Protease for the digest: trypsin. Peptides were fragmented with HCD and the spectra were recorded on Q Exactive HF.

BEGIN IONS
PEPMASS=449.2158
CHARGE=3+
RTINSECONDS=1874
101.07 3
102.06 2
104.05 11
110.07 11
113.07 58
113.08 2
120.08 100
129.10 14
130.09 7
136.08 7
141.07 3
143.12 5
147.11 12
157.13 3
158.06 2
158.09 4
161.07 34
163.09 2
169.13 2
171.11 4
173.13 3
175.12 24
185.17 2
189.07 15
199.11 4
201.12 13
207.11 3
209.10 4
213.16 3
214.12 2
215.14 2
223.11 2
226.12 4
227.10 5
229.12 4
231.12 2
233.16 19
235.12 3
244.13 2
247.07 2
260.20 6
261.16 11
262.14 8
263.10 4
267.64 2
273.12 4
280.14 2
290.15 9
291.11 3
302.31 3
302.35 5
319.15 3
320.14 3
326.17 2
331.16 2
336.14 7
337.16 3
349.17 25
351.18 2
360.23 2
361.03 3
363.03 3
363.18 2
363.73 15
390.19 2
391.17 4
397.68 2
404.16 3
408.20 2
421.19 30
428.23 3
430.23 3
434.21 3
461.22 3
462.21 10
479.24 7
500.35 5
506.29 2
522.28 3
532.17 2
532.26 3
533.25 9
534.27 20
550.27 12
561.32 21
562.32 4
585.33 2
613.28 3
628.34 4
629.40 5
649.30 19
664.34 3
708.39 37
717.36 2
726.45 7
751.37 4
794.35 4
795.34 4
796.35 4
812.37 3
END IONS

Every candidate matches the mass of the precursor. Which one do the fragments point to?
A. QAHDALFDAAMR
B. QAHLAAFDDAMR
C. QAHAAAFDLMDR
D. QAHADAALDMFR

Choice C, QAHAAAFDLMDR.

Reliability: 99%
Explained peaks:
ion	m/z
a1	101.07
imm M	104.05
imm H	110.07
imm F	120.08
y1-NH3	158.09
y1	175.12
DL-CO internal	201.12
AH internal	209.10
AAA internal	214.12
DL internal	229.12
b5-H2O^2+	231.12
MD internal	247.07
FD internal	263.10
y4^2+	267.64
y2-NH3	273.12
AHA internal	280.14
y2	290.15
b3-H2O	319.15
b3-NH3	320.14
b3	337.16
b7^2+	349.17
AHAA internal	351.18
b4-H2O	390.19
b4-NH3	391.17
b8-H2O^2+	397.68
y3-NH3	404.16
b4	408.20
y3	421.19
b5-H2O	461.22
b5-NH3	462.21
b5	479.24
b6-H2O	532.26
b6-NH3	533.25
y4	534.27
b6	550.27
y5	649.30
b8-H2O	794.35
b8-NH3	795.34
b8	812.37